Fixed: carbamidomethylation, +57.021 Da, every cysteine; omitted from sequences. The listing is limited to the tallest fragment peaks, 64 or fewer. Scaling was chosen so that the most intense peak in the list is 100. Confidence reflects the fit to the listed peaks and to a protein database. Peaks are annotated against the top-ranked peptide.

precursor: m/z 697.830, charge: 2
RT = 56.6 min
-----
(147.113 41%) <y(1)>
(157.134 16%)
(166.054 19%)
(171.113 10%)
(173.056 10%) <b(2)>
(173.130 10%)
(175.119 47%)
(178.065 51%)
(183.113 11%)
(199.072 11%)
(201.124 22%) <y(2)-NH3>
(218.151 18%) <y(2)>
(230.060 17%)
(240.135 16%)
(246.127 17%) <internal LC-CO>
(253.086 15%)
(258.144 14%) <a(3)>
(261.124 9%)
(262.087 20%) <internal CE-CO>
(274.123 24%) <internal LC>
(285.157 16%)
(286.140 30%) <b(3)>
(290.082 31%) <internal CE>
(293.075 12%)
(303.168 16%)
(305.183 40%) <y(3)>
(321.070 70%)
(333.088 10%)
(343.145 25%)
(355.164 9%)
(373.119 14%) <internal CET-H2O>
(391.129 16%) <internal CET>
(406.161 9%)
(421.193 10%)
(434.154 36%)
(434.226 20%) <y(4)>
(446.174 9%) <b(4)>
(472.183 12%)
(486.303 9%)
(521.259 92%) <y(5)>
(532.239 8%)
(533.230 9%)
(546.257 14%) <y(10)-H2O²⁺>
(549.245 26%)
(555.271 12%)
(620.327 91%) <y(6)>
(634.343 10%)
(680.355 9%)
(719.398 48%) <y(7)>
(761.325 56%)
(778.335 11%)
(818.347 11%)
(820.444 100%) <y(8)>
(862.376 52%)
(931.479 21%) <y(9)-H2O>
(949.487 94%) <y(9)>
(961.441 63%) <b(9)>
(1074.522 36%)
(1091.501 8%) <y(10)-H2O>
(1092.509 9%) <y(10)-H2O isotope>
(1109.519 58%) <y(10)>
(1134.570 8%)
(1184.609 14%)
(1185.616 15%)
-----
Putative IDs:
1) GDLCETVVSESAK | 0.99
Modified residues: only the fixed ones
Molecular formula: C56H95N15O24S
Theoretical neutral mass: 1393.6395 Da
Bonds covered: 11 of 12
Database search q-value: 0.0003
Source protein: Metal transporter CNNM4 (A0A8R1WHP0)
Location: 66-78
Species: Bombyx mori
Neutral mass: 1393.645 Da

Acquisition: The analysed material came from Bombyx mori. The sample: material: whole animal; time: pupa, day 3 post-pupation; stage: pupa. Protease for the digest: trypsin. Instrument and fragmentation method: Orbitrap Exploris 480, HCD.